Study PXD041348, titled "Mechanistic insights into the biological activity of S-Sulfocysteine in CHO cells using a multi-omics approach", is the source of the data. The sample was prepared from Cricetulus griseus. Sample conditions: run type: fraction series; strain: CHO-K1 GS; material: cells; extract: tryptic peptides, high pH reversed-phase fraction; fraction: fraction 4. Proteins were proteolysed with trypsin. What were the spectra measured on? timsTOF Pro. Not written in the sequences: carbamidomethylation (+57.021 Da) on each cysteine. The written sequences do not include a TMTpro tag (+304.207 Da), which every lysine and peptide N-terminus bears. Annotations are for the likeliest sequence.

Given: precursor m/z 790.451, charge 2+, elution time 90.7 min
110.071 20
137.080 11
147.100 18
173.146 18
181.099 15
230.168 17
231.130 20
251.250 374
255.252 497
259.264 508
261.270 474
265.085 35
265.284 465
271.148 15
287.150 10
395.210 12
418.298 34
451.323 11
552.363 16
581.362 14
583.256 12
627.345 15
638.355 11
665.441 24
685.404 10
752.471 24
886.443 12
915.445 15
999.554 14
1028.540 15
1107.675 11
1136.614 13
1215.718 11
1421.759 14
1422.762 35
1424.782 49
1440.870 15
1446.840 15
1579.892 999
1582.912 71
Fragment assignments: 418.298 is b1; 451.323 is y1; 552.363 is y2; 581.362 is b2; 665.441 is y3; 752.471 is y4; 915.445 is b5; 999.554 is y6; 1028.540 is b6; 1579.892 is p
Top hit: LYCSSITK
Certainty: 0.90
Other contenders: none found
Share of listed intensity explained: 29% | Measured neutral mass: 1578.887 Da | Residues whose order the peaks leave open: C3-S4